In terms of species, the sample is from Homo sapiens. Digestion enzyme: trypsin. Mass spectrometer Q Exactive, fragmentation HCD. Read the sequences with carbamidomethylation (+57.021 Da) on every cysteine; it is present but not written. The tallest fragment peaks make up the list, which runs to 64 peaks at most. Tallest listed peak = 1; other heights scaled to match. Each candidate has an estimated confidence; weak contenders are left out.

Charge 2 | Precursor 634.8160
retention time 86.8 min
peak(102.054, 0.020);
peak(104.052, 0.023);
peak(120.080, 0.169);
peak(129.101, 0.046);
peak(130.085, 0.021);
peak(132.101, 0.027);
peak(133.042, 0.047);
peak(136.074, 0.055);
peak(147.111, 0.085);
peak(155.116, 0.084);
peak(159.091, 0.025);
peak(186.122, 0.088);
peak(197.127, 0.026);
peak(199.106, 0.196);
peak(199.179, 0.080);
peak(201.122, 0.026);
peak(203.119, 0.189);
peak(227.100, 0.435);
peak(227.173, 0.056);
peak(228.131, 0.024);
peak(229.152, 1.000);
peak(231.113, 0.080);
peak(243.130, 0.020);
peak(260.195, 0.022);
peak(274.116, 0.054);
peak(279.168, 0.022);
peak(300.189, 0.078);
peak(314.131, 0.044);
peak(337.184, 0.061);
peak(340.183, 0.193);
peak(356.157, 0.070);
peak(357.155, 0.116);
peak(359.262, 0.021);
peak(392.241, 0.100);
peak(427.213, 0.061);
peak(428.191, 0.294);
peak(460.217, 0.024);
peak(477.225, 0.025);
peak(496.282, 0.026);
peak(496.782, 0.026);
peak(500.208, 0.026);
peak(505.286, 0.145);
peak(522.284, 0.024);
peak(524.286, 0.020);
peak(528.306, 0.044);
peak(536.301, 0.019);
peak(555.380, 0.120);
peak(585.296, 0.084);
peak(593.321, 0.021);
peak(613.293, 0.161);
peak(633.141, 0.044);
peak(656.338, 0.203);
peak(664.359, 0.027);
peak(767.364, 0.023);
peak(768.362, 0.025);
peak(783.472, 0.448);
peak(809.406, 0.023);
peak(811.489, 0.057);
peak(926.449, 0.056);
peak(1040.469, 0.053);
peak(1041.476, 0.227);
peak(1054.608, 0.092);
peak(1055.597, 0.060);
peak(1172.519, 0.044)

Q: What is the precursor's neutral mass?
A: The calculation (m/z − 1.00728) × 2 returns 1267.617 Da.

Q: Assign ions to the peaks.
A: y2 = 229.152 | internal-PVCA = 428.191 | y6 = 656.338 | internal-PEL = 340.183 | b5 = 613.293 | internal-PVC = 357.155 | a5 = 585.296 | y3 = 300.189 | internal-SPEL = 427.213 | b2 = 274.116 | b9 = 1040.469 | imm(C(cam)) = 133.042 | internal-SPE = 314.131 | y1 = 132.101 | b4 = 500.208 | imm(W) = 159.091 | y4 = 460.217 | b7 = 809.406 | imm(E) = 102.054 | internal-PELPV = 536.301

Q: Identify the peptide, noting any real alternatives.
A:
1) WSPELPVCAPI	confident

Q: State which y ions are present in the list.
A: y1, y2, y3, y4 and y6.

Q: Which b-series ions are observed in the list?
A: b2, b4, b5, b7 and b9.

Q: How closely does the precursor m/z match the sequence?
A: Expected m/z 634.8208; deviation -7.6 ppm.

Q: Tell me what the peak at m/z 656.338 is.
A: m/z 656.338 represents y6, namely the last 6 residues (PVCAPI), charge 1+.